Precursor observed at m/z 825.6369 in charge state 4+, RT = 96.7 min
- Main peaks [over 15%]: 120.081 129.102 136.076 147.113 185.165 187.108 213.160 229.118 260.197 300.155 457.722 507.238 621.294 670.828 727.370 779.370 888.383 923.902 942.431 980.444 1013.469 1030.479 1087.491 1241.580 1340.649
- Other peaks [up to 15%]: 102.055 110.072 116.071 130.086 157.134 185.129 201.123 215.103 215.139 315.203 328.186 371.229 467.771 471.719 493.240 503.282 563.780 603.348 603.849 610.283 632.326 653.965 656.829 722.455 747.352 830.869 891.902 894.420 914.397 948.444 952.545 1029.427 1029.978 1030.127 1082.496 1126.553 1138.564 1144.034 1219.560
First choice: VLDEHANYALDVLADM[+15.9949]FFHSTFDENELK, confident, 99%
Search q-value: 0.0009
Protein match: Uncharacterized zinc protease YmxG (ymxG, Q04805)
Order not shown by the fragments: V1-L2, H5-N7, M16-F18, S20-T21, N25-E26
Explained peaks: 923.902 is y_15++; 980.444 is y_16++; 621.294 is b_11++; 1013.469 is b_9; 1241.580 is b_11; 670.828 is b_12++; 147.113 is y_1; 185.165 is a_2; 136.076 is Imm-Y; 888.383 is y_14++; 1087.491 is y_18++; 260.197 is y_2; 213.160 is b_2; 507.238 is b_9++; 942.431 is b_8; 187.108 is internal DV-CO; 120.081 is Imm-F; 1030.479 is y_17++ iso1; 129.102 is y_1-H2O; 229.118 is internal LD; 300.155 is internal ALD; 779.370 is b_7; 1340.649 is b_12; 727.370 is b_13++; 215.103 is internal DV; 328.186 is b_3; 130.086 is y_1-NH3; 1144.034 is y_19++; 1126.553 is b_10; 110.072 is Imm-H; 563.780 is b_10++; 653.965 is y_16+++; 157.134 is internal AL-CO; 1029.978 is y_17++; 1219.560 is y_10; 471.719 is b_8++; 1082.496 is y_9; 891.902 is y_15-CH4SO++; 610.283 is y_10++; 632.326 is y_5; 948.444 is y_24+++; 830.869 is y_13++; 894.420 is y_7; 185.129 is internal AL; 102.055 is Imm-E; 371.229 is y_3-H2O; 201.123 is internal LD-CO; 747.352 is y_6; 503.282 is y_4

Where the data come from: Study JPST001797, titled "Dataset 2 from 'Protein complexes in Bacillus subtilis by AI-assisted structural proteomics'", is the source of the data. The sample was prepared from Bacillus subtilis subsp. subtilis str. 168. Sample conditions: strain: 168; material: cell debris (insoluble fraction); treatment: in-cell crosslinking with DSSO; fraction: SCX 7, SEC 7. enzyme=trypsin. Analysis was carried out on Q Exactive HF.